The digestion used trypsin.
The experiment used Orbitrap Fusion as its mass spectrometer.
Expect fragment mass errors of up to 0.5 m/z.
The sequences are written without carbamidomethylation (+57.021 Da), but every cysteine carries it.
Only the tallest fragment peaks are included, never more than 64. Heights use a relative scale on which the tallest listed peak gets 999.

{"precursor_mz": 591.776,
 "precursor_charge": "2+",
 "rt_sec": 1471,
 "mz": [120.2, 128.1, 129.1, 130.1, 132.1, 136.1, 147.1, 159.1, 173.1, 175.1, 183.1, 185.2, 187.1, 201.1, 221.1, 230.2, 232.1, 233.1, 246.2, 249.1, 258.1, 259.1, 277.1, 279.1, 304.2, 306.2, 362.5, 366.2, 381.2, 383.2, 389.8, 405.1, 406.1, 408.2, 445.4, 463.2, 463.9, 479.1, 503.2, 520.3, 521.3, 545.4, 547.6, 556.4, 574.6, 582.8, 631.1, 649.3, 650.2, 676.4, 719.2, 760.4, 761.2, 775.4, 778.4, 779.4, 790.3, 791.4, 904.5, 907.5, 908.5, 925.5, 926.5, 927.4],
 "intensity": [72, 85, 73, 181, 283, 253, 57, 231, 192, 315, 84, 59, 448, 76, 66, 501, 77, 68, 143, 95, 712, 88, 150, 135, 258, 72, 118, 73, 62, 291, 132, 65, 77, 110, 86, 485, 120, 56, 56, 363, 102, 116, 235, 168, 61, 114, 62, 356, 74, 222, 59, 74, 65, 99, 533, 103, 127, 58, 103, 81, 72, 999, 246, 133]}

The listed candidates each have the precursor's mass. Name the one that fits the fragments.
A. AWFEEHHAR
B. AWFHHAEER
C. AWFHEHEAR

The answer is AWFEEHHAR, option A. Compare the matched b and y ions: 12 for A, 9 for B and 9 for C.

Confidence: very strong, 99%
Peak identities: 925.5 -> y(7); 258.1 -> b(2); 778.4 -> y(6); 230.2 -> a(2); 463.2 -> y(7)++; 520.3 -> y(4); 649.3 -> y(5); 175.1 -> y(1); 383.2 -> y(3); 926.5 -> y(7) M+1; 159.1 -> W immonium; 556.4 -> y(8)++; 246.2 -> y(2); 389.8 -> y(6)++; 582.8 -> precursor-H2O++; 779.4 -> y(6) M+1; 521.3 -> y(4) M+1; 907.5 -> y(7)-H2O; 760.4 -> y(6)-H2O; 650.2 -> y(5) M+1; 366.2 -> y(3)-NH3; 120.2 -> F immonium; 405.1 -> b(3); 503.2 -> y(4)-NH3